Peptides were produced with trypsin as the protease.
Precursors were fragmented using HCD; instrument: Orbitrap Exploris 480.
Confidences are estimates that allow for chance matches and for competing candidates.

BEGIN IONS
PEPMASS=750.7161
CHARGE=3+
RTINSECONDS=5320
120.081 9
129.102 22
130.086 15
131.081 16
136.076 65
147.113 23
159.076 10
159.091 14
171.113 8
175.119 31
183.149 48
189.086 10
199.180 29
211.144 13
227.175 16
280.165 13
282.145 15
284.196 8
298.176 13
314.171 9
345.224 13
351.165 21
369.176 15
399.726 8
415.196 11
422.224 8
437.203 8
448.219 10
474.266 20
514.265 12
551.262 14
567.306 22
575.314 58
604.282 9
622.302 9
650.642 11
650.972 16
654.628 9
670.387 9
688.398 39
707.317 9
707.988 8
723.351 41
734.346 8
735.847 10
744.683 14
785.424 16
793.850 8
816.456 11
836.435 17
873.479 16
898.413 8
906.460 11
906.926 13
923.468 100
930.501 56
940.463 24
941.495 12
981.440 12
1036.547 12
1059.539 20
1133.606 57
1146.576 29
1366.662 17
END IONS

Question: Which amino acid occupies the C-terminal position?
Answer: R = arginine.

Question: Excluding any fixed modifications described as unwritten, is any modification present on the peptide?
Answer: Nope.

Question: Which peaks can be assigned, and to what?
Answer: 136.076: imm Y | 171.113: internal IG | 175.119: y1 | 199.180: a2 | 227.175: b2 | 282.145: internal SPP | 284.196: b3 | 345.224: y3 | 399.726: y7-H2O^2 | 415.196: internal PPGY | 474.266: y4 | 514.265: internal PPGYV | 575.314: y5 | 670.387: y6-H2O | 688.398: y6 | 785.424: b8 | 816.456: y7 | 873.479: y8 | 930.501: y9 | 940.463: y18^2 | 1059.539: y10 | 1146.576: y11 | 1366.662: y13

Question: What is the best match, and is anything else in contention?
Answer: LIGSPPGYVGYSEGGQLTEAVR, 99%

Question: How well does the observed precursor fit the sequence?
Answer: Theoretical m/z 750.7182; mass error -2.8 ppm.

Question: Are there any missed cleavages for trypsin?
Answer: Count: 0.

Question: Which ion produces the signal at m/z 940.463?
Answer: The peak at m/z 940.463 is assigned to y18^2, which represents the last 18 residues (PPGYVGYSEGGQLTEAVR), charge 2+.